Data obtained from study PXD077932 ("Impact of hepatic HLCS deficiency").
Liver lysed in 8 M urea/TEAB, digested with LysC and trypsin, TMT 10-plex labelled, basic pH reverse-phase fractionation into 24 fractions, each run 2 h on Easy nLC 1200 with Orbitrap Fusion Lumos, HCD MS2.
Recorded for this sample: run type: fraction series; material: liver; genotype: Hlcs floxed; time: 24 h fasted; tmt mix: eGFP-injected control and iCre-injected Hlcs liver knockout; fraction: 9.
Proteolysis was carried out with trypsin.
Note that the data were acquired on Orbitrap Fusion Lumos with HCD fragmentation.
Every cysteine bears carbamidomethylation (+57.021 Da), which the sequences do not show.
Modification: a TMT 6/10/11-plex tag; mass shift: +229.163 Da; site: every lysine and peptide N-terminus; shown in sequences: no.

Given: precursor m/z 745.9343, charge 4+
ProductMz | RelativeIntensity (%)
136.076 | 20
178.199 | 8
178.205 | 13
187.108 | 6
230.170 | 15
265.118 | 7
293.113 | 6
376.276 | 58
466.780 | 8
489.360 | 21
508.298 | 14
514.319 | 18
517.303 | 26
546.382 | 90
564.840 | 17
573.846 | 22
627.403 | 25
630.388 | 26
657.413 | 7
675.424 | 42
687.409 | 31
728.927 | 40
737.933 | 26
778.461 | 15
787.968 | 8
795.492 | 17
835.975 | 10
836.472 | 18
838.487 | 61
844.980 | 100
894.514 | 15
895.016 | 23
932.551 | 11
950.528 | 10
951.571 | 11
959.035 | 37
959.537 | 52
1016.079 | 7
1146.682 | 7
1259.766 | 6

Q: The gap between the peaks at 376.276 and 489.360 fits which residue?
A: A gap of 113.084 fits leucine or isoleucine (L/I), residue mass 113.084.

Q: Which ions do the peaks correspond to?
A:
ion	m/z
b14++	844.98
y3+	546.38
y5+	838.49
y1+	376.28
b16++ iso1	959.54
y4+	675.42
b12-H2O++	728.93
b16++	959.04
b11++	687.41
b10++	630.39
b12++	737.93
b8++	517.30
b4+	627.40
b15++ iso1	895.02
b9++	573.85
y2+	489.36
immonium Y	136.08
b14-NH3++	836.47
b3+	514.32
b9-H2O++	564.84
b6+	795.49
b15++	894.51
tag ion	230.17
b6-NH3+	778.46
b8-H2O++	508.30
y6+	951.57
b7+	932.55
b14-H2O++	835.98
b16-NH3++	950.53
b7++	466.78
y4-H2O+	657.41
y16-H2O++	1016.08
b9+	1146.68
YE-CO internal	265.12
b10+	1259.77
YE internal	293.11

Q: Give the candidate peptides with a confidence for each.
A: GQVLPAHTLLNTVDVELIYEGIK - 99%

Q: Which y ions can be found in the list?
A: y1, y2, y3, y4, y5 and y6.

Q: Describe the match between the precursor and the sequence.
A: The m/z should be 745.9335 in theory, so the error is +1.0 ppm.

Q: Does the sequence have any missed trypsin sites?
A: No.

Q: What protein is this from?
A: Acetyl-CoA carboxylase 1 (Acaca, Q5SWU9), residues 657 to 679.